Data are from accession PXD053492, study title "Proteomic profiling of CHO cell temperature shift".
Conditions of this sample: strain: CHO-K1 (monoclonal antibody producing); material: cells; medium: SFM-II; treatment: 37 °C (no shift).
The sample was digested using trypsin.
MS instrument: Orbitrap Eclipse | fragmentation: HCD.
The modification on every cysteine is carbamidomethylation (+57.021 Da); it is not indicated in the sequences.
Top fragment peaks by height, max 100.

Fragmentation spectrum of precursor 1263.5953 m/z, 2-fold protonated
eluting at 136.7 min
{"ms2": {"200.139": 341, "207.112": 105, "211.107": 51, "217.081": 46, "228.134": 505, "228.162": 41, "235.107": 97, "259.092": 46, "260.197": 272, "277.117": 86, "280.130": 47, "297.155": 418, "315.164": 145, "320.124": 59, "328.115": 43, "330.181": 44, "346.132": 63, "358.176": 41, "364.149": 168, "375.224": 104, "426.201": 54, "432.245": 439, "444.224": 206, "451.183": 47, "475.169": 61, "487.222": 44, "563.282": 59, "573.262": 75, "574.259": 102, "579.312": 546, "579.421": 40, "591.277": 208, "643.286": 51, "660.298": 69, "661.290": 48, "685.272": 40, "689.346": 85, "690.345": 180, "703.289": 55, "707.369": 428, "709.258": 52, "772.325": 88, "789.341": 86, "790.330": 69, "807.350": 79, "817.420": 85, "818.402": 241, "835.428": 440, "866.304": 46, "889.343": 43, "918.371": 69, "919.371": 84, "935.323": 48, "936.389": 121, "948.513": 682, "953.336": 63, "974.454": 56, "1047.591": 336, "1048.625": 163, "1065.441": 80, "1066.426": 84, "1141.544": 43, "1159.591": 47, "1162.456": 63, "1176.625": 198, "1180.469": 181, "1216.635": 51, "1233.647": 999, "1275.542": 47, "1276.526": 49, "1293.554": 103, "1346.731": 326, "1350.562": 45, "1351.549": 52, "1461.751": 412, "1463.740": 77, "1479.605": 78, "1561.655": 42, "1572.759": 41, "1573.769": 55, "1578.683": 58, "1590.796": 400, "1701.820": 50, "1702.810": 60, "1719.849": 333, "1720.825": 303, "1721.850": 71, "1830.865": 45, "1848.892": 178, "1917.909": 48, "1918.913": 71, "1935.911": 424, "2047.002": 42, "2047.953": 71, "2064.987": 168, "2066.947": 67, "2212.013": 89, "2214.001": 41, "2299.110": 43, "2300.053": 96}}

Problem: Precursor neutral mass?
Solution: 2525.176 Da, calculated as (m/z − 1.00728) × 2.

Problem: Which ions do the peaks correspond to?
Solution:
- 200.139: a(2)
- 207.112: internal SF-CO
- 211.107: b(2)-NH3
- 217.081: internal ES
- 228.134: b(2)
- 235.107: internal SF
- 259.092: internal EE
- 260.197: y(2)
- 277.117: internal FE
- 297.155: b(3)-H2O
- 315.164: b(3)
- 320.124: internal FGD
- 364.149: internal SFE
- 375.224: y(3)
- 432.245: y(4)
- 444.224: b(4)-H2O
- 451.183: internal SFES
- 475.169: internal ESEE
- 563.282: a(5)
- 573.262: b(5)-H2O
- 574.259: b(5)-NH3
- 579.312: y(5)
- 591.277: b(5)
- 660.298: b(6)-H2O
- 661.290: b(6)-NH3
- 690.345: y(6)-NH3
- 707.369: y(6)
- 789.341: b(7)-H2O
- 790.330: b(7)-NH3
- 807.350: b(7)
- 817.420: y(7)-H2O
- 818.402: y(7)-NH3
- 835.428: y(7)
- 918.371: b(8)-H2O
- 919.371: b(8)-NH3
- 936.389: b(8)
- 948.513: y(8)
- 1047.591: y(9)
- 1065.441: b(9)
- 1159.591: y(10)-NH3
- 1162.456: b(10)-H2O
- 1176.625: y(10)
- 1180.469: b(10)
- 1216.635: y(11)-NH3
- 1233.647: y(11)
- 1275.542: b(11)-H2O
- 1276.526: b(11)-NH3
- 1293.554: b(11)
- 1346.731: y(12)
- 1350.562: b(12)
- 1461.751: y(13)
- 1479.605: b(13)
- 1561.655: b(14)-NH3
- 1573.769: y(14)-NH3
- 1578.683: b(14)
- 1590.796: y(14)
- 1701.820: y(15)-H2O
- 1702.810: y(15)-NH3
- 1719.849: y(15)
- 1830.865: y(16)-H2O
- 1848.892: y(16)
- 1917.909: y(17)-H2O
- 1918.913: y(17)-NH3
- 1935.911: y(17)
- 2047.953: y(18)-NH3
- 2064.987: y(18)
- 2212.013: y(19)

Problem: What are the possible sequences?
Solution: NLSFESEEEDLGEVLQQFGDLK
Probability: 99%